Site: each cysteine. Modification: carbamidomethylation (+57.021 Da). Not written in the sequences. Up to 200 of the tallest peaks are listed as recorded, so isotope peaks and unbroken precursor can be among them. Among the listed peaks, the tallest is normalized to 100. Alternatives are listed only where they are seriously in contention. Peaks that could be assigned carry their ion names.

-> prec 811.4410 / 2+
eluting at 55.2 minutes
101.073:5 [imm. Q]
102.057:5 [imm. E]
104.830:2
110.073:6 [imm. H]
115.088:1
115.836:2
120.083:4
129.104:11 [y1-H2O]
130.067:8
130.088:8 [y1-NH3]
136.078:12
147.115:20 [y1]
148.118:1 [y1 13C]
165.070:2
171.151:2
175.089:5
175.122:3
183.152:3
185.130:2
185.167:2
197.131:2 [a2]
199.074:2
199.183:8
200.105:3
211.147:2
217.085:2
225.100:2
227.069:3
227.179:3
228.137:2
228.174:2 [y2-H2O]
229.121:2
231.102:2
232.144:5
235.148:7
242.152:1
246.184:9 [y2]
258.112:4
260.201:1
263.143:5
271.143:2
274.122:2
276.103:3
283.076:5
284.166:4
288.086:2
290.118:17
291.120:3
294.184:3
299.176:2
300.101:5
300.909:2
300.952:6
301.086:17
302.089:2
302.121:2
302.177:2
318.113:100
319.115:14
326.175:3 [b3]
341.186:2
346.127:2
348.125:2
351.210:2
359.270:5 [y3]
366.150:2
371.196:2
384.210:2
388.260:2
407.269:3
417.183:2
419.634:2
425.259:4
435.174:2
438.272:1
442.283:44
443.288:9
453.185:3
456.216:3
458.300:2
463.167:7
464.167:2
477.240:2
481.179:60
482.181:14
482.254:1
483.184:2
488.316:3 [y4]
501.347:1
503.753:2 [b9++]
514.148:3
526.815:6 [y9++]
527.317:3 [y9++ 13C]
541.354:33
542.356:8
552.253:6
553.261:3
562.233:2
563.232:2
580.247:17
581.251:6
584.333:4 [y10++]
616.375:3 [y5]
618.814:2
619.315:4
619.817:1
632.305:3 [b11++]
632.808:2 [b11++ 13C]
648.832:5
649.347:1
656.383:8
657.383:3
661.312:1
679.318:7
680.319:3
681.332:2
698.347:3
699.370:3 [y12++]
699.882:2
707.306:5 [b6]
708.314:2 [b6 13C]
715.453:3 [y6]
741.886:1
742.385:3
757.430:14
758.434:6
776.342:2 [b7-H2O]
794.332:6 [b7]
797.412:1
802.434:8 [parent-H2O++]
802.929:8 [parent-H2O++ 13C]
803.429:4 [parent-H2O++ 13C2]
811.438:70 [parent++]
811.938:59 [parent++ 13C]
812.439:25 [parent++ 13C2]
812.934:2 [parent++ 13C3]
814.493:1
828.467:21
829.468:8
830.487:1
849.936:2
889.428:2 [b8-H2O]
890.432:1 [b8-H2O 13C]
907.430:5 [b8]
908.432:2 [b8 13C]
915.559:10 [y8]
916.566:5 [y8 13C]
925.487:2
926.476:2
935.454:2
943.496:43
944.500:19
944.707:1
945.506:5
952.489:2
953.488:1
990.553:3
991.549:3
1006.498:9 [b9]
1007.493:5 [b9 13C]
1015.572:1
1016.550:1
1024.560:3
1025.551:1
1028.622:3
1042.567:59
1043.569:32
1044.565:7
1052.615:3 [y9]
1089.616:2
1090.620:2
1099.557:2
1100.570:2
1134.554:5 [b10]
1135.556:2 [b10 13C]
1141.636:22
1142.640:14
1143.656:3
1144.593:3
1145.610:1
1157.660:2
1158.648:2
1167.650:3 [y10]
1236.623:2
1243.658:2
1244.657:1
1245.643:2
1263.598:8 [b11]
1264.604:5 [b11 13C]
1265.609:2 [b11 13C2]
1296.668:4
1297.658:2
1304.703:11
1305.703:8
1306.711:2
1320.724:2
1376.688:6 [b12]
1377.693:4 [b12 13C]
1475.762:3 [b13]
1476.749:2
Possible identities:
#1 [Gln->pyro-Glu]-QITEDHSLVQELVK, probability 0.99
Chemical formula: C71H116N18O25
Theoretical neutral mass: 1620.8359 Da
Cleavages seen: 12 of 13
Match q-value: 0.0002
From protein: Serine/threonine phosphatase stp (prpC, A0A1D2L429)
Organism: Brochothrix thermosphacta
Order not shown by the fragments: Q1-I2

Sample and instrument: Conditions of this sample: material: bacterial cells; medium: meat simulation medium; time: exponential growth phase. Digestion enzyme: trypsin. Mass spectrometer: Q Exactive HF-X. Fragmentation method: HCD.